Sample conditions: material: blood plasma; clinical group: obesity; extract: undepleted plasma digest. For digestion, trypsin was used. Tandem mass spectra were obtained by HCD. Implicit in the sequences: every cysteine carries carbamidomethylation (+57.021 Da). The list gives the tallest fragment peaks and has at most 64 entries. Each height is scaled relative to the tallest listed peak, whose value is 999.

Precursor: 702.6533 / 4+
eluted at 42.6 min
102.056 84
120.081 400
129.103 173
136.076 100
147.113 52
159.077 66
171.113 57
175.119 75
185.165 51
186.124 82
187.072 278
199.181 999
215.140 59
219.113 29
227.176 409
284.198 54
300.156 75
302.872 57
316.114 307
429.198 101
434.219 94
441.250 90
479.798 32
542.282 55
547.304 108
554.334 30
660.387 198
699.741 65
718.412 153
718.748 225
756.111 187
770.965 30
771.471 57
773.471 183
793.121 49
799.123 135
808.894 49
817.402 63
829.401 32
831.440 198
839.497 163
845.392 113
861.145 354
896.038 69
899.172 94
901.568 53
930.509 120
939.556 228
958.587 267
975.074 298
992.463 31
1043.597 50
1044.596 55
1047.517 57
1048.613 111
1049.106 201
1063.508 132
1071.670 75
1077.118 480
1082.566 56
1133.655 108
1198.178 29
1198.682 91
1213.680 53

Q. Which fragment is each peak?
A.
| m/z | ion |
|---|---|
| 175.12 | y1 |
| 434.22 | y4 |
| 547.30 | y5 |
| 660.39 | y6 |
| 773.47 | y7 |
| 901.57 | y8 |
| 958.59 | y9 |
| 479.80 | y9++ |
| 1071.67 | y10 |
| 770.97 | y14++ |
| 839.50 | y15++ |
| 896.04 | y16++ |
| 939.56 | y17++ |
| 975.07 | y18++ |
| 1048.61 | y19++ |
| 1077.12 | y20++ |
| 718.41 | y20+++ |
| 1133.66 | y21++ |
| 756.11 | y21+++ |
| 1198.18 | y22++ |
| 799.12 | y22+++ |
| 861.15 | y24+++ |
| 227.18 | b2 |
| 284.20 | b3 |
| 542.28 | b5 |
| 199.18 | a2 |
| 159.08 | AS internal |
| 171.11 | LG internal |
| 186.12 | GK internal |
| 187.07 | GE internal |
| 219.11 | FA internal |
| 300.16 | LGE internal |
| 316.11 | GEE internal |
| 429.20 | LGEE internal |
| 102.06 | immonium E |
| 120.08 | immonium F |
| 718.75 | y20+++ iso1 |
| 1049.11 | y19++ iso1 |

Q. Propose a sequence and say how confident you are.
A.
* ILGEELGFASLHDLQLLGKLLLMGAR, 99%

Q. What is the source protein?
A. Apolipoprotein B-100 (APOB, P04114), residues 779 to 804.

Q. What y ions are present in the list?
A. y1, y4, y5, y6, y7, y8, y9, y10, y14, y15, y16, y17, y18, y19, y20, y21, y22 and y24.

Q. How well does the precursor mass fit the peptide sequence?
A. The m/z should be 702.6518 in theory, so the error is +2.2 ppm.